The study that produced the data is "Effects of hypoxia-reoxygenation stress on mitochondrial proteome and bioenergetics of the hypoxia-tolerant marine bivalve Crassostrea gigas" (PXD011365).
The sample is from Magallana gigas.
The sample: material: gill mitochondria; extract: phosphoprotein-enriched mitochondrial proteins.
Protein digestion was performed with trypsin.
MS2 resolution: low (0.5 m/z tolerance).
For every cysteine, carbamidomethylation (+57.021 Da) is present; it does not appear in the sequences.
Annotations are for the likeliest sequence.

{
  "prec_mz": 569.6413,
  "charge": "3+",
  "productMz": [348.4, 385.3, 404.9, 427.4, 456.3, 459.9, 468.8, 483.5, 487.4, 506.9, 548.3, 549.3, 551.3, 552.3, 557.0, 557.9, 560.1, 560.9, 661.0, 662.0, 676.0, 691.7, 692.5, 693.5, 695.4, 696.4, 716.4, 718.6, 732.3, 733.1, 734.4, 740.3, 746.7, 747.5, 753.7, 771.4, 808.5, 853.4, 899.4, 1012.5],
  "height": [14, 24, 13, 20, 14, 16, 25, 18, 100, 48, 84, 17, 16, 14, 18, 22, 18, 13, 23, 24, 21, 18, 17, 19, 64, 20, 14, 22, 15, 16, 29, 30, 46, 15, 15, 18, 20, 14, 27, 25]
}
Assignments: y3 +IPR (385.3) | y4 +Y (548.3) | y5 +F (695.4) | y5(2+) (348.4) | y6 +L (808.5) | y6(2+) (404.9) | y7(2+) +Q (468.8) | y11(2+) (676.0) | y12(2+) +I (732.3) | b4 (456.3) | b7 +DTV (771.4) | b8 +Q (899.4) | b9 +L (1012.5) | b9(2+) (506.9) | b11(2+) +FY (662.0) | b12(2+) +I (718.6) | y4 13C (549.3) | y5 13C (696.4)
Top hit: DQIVDTVQLFYIPR, 0.99
Calculated monoisotopic mass: 1705.9039 Da | Error: -1.1 ppm | Matched intensity: 49% | Cleavages seen: 9 of 13 | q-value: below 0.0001 | Observed mass: 1705.902 Da | Order taken from the database: D1-Q2, D5-V7, P13-R14